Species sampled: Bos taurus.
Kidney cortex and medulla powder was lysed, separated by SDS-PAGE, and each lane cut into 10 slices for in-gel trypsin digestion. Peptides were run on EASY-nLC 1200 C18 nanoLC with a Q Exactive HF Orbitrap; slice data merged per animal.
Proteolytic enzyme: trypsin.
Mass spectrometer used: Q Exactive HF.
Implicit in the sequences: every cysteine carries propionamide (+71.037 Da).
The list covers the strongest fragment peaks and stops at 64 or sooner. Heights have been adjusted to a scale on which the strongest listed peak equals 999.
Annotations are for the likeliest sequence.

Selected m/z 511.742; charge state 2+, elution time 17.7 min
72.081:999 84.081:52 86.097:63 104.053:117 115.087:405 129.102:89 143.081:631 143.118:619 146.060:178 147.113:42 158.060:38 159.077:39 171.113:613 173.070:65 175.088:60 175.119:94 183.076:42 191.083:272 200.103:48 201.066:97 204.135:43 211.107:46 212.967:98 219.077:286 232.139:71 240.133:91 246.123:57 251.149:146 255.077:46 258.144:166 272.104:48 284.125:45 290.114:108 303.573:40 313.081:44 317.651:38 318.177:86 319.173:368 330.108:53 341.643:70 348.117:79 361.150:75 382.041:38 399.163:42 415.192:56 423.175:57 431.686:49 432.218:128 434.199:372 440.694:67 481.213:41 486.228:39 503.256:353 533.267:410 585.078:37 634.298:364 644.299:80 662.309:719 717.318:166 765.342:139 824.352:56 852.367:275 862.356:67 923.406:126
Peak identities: 72.081: immonium V, 84.081: immonium K-NH3, 104.053: immonium M, 129.102: y1-H2O, 143.118: a2, 147.113: y1, 159.077: AS internal, 171.113: b2, 204.135: y2, 240.133: b3-H2O, 258.144: b3, 317.651: y6²⁺, 318.177: y3, 415.192: y4-NH3, 432.218: y4, 486.228: y5-NH3, 503.256: y5, 634.298: y6, 765.342: y7, 852.367: y8, 923.406: y9
Suggested sequence: VASMMANNGK (high)
PTMs: none
Monoisotopic mass: 1021.4685 Da
Bonds covered: 9 of 9
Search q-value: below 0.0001
Neutral mass: 1021.469 Da
Order taken from the database: none